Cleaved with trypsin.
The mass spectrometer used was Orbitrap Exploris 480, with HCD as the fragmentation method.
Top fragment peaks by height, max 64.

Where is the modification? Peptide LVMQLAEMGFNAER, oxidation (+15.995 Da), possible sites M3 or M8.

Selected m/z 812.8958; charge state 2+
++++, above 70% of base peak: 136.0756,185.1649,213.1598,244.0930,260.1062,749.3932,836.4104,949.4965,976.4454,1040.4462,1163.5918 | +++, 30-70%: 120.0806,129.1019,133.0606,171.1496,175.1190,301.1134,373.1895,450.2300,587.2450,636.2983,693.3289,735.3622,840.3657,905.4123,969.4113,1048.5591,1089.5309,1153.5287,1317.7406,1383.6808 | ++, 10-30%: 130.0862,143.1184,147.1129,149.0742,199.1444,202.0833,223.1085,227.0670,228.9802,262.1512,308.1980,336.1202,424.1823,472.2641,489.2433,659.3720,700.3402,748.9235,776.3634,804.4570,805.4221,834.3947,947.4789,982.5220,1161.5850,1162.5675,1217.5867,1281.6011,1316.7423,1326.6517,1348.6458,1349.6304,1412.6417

There is a fit between y8 at 969.4113, y9 at 1040.4462 and y10 at 1153.5287 and M8, and none between y8 at 969.4113, y9 at 1040.4462 and y10 at 1153.5287 and M3. LVMQLAEM[Oxidation]GFNAER, with M8 as the site.

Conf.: confident, 99%
Peak annotations:
ion	m/z
imm(F)	120.08
y1	175.12
a2	185.16
b2	213.16
MQL internal	373.19
b4	472.26
y4	489.24
y6	693.33
y7-CH4SO	776.36
y7	840.37
y8-CH4SO	905.41
y8	969.41
y9-CH4SO	976.45
y9	1040.45
y10-CH4SO	1089.53
y10	1153.53
y11-CH4SO	1217.59
y11	1281.60
y12	1412.64
Likely interfering peptide: DQGYDVLTVADSTSR, charge 2, m/z 813.89; its peaks: b2 244.09, y2 262.15, b3 301.11, y4 450.23, y6 636.30, y7 735.36, y8 836.41, y9 949.50, y10 1048.56, y11 1163.59, y12 1326.65, y13 1383.68